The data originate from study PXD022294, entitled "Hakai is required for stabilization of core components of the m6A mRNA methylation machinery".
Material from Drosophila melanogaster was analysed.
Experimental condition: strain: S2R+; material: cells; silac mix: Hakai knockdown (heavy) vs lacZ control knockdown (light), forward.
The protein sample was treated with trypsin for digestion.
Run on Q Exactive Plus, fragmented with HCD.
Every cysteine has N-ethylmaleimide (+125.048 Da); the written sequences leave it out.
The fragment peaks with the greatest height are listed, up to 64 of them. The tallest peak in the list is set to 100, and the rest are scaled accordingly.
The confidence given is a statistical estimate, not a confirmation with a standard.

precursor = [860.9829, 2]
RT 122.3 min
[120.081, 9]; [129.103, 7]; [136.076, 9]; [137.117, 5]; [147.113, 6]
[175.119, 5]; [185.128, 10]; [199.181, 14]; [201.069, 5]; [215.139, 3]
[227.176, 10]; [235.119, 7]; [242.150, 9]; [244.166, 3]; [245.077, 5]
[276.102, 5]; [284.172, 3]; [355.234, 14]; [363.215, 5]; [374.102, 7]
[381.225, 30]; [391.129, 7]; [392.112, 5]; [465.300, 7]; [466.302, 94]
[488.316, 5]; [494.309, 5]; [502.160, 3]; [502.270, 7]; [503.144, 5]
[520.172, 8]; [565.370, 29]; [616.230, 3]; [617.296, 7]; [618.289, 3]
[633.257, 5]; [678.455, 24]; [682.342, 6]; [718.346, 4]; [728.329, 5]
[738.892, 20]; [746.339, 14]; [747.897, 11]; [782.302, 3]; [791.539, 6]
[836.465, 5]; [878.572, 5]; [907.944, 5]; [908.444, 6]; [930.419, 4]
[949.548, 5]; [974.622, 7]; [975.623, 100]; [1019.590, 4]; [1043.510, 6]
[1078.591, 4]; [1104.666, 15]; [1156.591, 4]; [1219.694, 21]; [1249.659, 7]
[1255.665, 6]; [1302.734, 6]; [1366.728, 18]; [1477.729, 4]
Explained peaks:
  185.13 y1 +R(+10)
  466.30 y4 +PAL
  565.37 y5 +V
  678.46 y6 +I
  791.54 y7 +I
  878.57 y8 +S
  975.62 y9 +P
  488.32 y9 2+
  1104.67 y10 +E
  1219.69 y11 +D
  1366.73 y12 +M(ox)
  747.90 y13 2+ +Q
  227.18 b2 +LL
  355.23 b3 +Q
  502.27 b4 +M(ox)
  617.30 b5 +D
  746.34 b6 +E
  930.42 b8 +PS
  1043.51 b9 +I
  1156.59 b10 +I
  1255.67 b11 +V
  1302.73 y12-CH4SO
  738.89 y13-H2O 2+
  682.34 b6-CH4SO
  728.33 b6-H2O
  199.18 a2
  718.35 a6
  242.15 internal LQ
  245.08 internal DE
  276.10 internal QM(ox)
  374.10 internal M(ox)DE-H2O
  391.13 internal QM(ox)D
  392.11 internal M(ox)DE
  520.17 internal QM(ox)DE
Proposed peptide: LLQM(ox)DEPSIIVPALR(+10) (prob. 99%)
Calculated monoisotopic mass: 1719.9469 Da
Cleavages seen: 11 of 14
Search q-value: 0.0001
Protein match: Importin subunit alpha (Pen, P52295)
Precursor neutral mass: 1719.951 Da
Order taken from the database: P12-L14